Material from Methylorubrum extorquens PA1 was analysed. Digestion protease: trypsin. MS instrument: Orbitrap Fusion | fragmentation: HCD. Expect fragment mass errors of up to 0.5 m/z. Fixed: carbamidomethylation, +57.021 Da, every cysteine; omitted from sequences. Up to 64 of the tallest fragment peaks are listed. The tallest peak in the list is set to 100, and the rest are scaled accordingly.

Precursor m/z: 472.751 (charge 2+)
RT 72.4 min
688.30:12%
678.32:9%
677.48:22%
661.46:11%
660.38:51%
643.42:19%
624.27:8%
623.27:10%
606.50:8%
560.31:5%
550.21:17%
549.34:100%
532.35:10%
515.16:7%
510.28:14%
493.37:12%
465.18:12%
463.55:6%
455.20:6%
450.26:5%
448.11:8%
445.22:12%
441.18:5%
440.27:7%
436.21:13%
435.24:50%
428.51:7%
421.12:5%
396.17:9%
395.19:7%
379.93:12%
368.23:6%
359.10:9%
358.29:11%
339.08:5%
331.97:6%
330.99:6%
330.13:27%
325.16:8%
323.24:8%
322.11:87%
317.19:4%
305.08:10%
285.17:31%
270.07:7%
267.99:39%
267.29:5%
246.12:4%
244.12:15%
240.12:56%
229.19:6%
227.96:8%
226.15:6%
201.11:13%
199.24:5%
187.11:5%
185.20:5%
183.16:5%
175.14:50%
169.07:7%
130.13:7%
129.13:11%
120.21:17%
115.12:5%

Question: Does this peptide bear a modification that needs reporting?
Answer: Yes - cyclisation to pyroglutamate on the N-terminus.

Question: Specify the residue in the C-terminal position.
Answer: Arginine, R.

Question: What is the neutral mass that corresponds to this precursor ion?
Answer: 943.487 Da. Working: subtract the proton mass 1.00728 from the m/z, then multiply by 2.

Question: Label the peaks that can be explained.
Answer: y1 175.14 | y2 322.11 | y3 435.24 | y4 549.34 | y5 677.48 | b2 169.07 | b3 267.99 | b4 396.17 | b5 510.28 | b6 623.27 | y4-NH3 532.35 | a3 240.12 | a4 368.23 | F immonium 120.21 | y3 iso1 436.21 | y4 iso1 550.21 | y5 iso1 678.32

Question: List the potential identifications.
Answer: {"(pyro)-QGVQNLFR": 0.99}

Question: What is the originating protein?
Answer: NifU family protein (BK022_10480, A0A1S1P615), residues 169 to 176 (not unique: other genes encoding it, 1).